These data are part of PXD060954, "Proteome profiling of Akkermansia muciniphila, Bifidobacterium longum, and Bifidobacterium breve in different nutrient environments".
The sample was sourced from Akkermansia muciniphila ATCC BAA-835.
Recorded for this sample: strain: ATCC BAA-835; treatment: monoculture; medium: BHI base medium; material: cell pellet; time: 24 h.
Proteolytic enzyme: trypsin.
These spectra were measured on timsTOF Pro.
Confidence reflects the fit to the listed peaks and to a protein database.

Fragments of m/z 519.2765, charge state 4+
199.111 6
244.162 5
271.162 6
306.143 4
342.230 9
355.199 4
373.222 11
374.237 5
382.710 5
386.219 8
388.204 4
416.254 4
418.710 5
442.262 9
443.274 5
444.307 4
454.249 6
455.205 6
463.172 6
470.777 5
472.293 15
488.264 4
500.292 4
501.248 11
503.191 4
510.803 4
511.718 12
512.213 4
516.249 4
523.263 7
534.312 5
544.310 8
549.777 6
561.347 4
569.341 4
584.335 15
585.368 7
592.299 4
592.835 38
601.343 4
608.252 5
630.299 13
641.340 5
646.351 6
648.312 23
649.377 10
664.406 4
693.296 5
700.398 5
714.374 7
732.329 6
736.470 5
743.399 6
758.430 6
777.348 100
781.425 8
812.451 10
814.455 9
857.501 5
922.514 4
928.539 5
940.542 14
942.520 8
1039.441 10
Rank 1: KWADFEIPFKVEAAPTPK - 90%
Modified residues: none
Chemical formula: C100H148N22O26
Calculated monoisotopic mass: 2073.0935 Da
Precursor mass error: -8.0 ppm
Share of listed intensity explained: 53%
Neutral mass: 2073.077 Da
Interpreted peaks:
  244.162 y(2)
  373.222 int(PFK)
  386.219 b(3)
  442.262 y(4)
  470.777 y(9)++
  472.293 int(PFKV)
  501.248 b(4)
  544.310 y(10)++
  584.335 y(6)
  592.835 y(11)++
  630.299 b(5)-H2O
  648.312 b(5)
  649.377 y(12)++
  777.348 b(6)
  812.451 y(8)
  940.542 y(9)